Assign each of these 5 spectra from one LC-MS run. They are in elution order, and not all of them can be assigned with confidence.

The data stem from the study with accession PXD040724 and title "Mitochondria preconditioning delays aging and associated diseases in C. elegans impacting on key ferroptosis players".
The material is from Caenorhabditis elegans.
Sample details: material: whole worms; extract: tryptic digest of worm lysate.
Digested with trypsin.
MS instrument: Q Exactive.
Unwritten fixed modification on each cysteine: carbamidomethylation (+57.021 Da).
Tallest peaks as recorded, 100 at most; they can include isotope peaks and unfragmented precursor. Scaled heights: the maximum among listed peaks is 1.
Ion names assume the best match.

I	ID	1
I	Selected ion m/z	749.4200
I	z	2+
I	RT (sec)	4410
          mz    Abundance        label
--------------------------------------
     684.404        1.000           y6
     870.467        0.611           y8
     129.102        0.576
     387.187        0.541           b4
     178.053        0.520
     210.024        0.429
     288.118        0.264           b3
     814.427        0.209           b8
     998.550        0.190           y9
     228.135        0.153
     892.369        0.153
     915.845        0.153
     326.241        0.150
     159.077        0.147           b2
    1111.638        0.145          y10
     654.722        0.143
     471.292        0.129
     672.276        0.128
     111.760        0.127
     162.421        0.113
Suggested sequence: SAEVLKADPELIGR [0.90]

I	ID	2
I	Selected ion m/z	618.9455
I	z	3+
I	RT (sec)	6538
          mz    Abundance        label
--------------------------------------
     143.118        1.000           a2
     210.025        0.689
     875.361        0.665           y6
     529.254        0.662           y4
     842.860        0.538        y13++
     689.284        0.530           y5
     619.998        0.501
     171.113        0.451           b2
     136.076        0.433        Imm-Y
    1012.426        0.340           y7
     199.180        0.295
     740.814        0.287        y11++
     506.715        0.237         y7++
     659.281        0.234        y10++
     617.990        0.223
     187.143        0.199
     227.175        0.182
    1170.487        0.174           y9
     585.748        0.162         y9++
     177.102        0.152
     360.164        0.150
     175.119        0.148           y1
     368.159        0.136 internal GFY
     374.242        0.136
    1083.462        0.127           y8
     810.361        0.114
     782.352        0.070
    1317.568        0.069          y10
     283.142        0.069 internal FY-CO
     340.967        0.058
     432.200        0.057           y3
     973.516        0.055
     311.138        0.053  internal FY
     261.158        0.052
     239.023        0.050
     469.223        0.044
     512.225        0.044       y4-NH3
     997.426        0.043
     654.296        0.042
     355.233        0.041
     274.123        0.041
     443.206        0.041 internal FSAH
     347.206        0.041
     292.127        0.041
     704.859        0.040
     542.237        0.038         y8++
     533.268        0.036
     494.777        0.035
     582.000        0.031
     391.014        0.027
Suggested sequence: AVGFYFSAHWCPPCR [0.99]

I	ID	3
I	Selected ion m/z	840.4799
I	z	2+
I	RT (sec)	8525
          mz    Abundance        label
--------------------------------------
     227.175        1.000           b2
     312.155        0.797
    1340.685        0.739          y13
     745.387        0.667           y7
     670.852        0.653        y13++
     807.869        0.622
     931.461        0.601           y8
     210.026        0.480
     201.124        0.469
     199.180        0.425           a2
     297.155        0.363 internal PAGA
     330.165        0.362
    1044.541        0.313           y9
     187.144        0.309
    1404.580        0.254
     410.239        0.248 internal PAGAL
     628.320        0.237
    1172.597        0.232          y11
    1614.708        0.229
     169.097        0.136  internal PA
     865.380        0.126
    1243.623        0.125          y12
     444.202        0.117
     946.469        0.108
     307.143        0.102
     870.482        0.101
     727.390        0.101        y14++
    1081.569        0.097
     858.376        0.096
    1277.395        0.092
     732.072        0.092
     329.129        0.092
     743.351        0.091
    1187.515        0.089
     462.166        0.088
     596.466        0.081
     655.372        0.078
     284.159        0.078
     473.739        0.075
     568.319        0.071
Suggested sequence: LLIPAGALWGANDIQK [0.90]

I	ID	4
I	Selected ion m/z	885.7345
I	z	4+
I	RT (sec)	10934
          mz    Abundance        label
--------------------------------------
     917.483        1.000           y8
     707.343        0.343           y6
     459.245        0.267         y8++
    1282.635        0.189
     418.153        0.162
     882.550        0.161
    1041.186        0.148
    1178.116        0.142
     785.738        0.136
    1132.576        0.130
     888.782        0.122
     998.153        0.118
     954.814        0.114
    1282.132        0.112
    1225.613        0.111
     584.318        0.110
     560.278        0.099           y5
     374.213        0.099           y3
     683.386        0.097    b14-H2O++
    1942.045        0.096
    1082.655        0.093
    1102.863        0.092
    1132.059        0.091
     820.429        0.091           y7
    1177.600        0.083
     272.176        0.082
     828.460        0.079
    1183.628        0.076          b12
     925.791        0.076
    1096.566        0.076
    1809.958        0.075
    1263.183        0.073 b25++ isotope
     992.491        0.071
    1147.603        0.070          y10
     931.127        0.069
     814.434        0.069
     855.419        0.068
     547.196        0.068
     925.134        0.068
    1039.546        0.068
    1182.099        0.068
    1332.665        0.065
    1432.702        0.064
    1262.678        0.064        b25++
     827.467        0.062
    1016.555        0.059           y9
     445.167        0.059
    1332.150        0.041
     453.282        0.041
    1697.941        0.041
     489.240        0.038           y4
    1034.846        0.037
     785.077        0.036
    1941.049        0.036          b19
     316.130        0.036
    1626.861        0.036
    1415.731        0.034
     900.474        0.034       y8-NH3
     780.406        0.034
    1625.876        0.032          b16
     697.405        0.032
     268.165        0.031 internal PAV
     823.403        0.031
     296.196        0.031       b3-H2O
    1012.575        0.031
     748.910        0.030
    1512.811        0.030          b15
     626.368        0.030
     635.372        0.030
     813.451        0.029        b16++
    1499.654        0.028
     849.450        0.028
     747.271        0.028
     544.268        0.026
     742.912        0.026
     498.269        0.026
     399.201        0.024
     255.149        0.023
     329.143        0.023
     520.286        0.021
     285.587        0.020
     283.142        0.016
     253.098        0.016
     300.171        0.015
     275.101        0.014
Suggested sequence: LSLFVTHGGLASVTELALMGKPAVMVPLFADQAR [0.90]

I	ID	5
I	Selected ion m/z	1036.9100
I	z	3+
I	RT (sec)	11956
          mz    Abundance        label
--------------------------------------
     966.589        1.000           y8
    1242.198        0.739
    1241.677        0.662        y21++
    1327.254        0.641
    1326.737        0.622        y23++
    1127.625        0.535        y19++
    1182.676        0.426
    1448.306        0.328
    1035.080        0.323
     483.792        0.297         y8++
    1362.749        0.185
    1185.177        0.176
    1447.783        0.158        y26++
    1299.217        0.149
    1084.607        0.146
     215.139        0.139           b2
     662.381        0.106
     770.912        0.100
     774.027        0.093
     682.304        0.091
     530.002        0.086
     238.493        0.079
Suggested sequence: TLGNAGIDLSVYELVQLIQDPRQPLSIR [0.30]; TLGNAGIDLSVYELVQIIQDPRQPLSIR [0.30]